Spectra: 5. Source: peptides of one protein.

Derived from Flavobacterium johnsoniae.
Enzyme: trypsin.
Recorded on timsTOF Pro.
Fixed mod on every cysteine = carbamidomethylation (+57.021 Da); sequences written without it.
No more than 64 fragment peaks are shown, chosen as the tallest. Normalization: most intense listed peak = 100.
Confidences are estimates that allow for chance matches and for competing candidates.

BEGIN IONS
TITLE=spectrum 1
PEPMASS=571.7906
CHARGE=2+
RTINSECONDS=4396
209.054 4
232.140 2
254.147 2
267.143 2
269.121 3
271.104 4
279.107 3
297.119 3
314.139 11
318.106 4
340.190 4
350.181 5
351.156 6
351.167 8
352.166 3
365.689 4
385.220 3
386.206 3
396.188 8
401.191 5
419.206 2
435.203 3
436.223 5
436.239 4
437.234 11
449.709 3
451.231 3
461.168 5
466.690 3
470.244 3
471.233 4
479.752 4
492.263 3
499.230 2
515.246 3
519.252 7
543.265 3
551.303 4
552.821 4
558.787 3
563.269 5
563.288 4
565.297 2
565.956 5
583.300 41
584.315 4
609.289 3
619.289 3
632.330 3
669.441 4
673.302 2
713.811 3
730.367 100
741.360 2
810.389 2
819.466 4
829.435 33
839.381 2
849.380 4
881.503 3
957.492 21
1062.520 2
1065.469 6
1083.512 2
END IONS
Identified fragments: y2 +GR at 232.140 | y5 +FGF at 583.300 | y6 +F at 730.367 | y6 2+ at 365.689 | y7 +V at 829.435 | y8 +Q at 957.492 | y4-NH3 at 419.206 | b3-NH3 at 297.119 | b4-NH3 at 396.188 | int(FFG) at 352.166 | int(VFFG) at 451.231 | int(FFGF) at 499.230
Leading candidate: ANQVFFGFGR
Chance of being right: 0.99

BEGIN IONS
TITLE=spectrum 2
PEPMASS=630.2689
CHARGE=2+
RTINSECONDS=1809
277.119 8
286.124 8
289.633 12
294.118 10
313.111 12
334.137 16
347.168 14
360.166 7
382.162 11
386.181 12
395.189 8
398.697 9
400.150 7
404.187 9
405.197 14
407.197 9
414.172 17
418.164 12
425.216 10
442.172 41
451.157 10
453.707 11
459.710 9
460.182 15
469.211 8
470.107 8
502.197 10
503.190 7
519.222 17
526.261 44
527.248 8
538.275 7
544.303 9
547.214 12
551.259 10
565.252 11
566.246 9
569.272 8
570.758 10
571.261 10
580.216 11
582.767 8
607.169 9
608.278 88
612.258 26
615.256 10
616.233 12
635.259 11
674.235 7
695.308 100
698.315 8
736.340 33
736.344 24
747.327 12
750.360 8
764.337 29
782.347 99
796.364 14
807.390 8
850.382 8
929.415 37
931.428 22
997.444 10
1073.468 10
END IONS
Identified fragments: y3 +N[Deamidated]GR at 347.168 | y4 +G at 404.187 | y5 +F at 551.259 | y6 +G at 608.278 | y7 +S at 695.308 | y8 +S at 782.347 | y9 +F at 929.415 | y11 +GS at 1073.468 | y4-H2O at 386.181 | y8-H2O at 764.337 | b4-H2O at 313.111 | b5-H2O at 460.182 | b6-H2O at 547.214
Leading candidate: EGGSFSSGFGN[Deamidated]GR
Chance of being right: 0.90

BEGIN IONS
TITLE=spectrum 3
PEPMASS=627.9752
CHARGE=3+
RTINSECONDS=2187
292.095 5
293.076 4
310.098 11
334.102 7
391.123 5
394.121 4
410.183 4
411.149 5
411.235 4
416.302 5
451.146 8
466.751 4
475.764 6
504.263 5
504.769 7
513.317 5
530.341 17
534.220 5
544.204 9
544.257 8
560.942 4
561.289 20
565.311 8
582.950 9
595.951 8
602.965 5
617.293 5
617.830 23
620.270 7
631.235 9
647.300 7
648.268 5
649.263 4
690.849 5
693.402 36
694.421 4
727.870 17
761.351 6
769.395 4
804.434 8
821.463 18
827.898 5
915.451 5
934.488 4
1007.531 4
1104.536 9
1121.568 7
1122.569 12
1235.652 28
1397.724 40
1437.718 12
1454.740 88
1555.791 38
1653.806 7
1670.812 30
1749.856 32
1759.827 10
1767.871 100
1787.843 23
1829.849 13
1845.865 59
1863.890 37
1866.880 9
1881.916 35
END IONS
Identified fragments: y3 +IRK at 416.302 | y4 +N at 530.341 | y5 +Y at 693.402 | y6 +Q at 821.463 | y6 2+ at 411.235 | y7 2+ +E at 475.764 | y8 +G at 1007.531 | y8 2+ at 504.263 | y9 +N at 1121.568 | y9 2+ at 561.289 | y10 2+ +L at 617.830 | y11 +Y at 1397.724 | y12 +G at 1454.740 | y12 2+ at 727.870 | y13 +T at 1555.791 | y14 +D at 1670.812 | y15 +P at 1767.871 | b6 at 648.268 | b7 +L at 761.351 | y4-NH3 at 513.317 | y6-NH3 at 804.434 | y7-H2O 2+ at 466.751 | y9-NH3 at 1104.536 | y11-NH3 2+ at 690.849 | y12-NH3 at 1437.718 | y13-H2O 2+ at 769.395 | y14-NH3 at 1653.806 | y15-H2O at 1749.856 | b3-NH3 at 310.098 | b4-NH3 at 411.149 | b6-NH3 at 631.235 | a6 at 620.270 | p at 1881.916 | int(PDTGY) at 534.220 | int(PDTGYL) at 647.300
Leading candidate: NPDTGYLNGEQYNIRK
Chance of being right: 0.99

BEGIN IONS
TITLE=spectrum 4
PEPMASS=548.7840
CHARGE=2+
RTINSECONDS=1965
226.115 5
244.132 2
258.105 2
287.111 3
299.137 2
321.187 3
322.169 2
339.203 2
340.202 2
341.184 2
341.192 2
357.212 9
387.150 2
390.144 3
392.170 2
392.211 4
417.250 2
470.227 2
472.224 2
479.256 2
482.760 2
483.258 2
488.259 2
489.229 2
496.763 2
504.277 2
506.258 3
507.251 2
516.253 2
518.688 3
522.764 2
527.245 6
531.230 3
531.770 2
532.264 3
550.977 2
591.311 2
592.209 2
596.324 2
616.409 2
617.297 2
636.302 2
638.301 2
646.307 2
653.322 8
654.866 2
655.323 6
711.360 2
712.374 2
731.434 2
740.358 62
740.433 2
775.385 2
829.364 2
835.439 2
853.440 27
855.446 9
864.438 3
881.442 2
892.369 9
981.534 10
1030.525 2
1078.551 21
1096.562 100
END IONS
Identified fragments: y4 at 392.211 | y5 +N at 506.258 | y6 +F at 653.322 | y7 +S at 740.358 | y8 +I at 853.440 | y9 +K at 981.534 | b2 +DK at 244.132 | b3 +I at 357.212 | b5 +SF at 591.311 | y5-NH3 at 489.229 | y6-NH3 at 636.302 | y8-H2O at 835.439 | y9-NH3 2+ at 482.760 | b2-H2O at 226.115 | b3-H2O at 339.203 | p at 1096.562 | y9-NH3 2+ 13C at 483.258
Leading candidate: DKISFNSTGK
Chance of being right: 0.99

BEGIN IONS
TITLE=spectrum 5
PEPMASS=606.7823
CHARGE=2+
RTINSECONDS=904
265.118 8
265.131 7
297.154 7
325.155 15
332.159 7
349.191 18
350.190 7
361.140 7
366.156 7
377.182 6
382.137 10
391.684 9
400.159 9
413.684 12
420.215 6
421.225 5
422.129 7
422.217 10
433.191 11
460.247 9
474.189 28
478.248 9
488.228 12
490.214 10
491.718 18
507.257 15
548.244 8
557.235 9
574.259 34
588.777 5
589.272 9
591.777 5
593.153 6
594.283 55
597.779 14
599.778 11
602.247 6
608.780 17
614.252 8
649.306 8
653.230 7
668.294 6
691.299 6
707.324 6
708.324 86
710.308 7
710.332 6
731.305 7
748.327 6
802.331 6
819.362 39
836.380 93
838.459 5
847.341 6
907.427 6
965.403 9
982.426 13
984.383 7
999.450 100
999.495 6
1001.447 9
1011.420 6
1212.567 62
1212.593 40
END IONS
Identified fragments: y4 at 420.215 | y5 +S at 507.257 | y6 +S at 594.283 | y7 +N at 708.324 | y8 +Q at 836.380 | y9 +Y at 999.450 | b4 at 377.182 | y7-NH3 at 691.299 | y8-NH3 at 819.362 | y9-NH3 at 982.426 | y9-NH3 2+ at 491.718 | b6-NH3 at 602.247 | p-H2O 2+ at 597.779
Leading candidate: GGVYQNSSSTGR
Chance of being right: 0.99

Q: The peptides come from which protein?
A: TonB-dependent Receptor Plug Domain (SAMN05444388_10978, A0A1M5S0F2).

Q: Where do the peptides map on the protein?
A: EGGSFSSGFGNGR (241-253), NPDTGYLNGEQYNIRK (347-362), GGVYQNSSSTGR (449-460), DKISFNSTGK (566-575), ANQVFFGFGR (923-932).

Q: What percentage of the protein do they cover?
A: 6% of the sequence (61 out of 942 residues).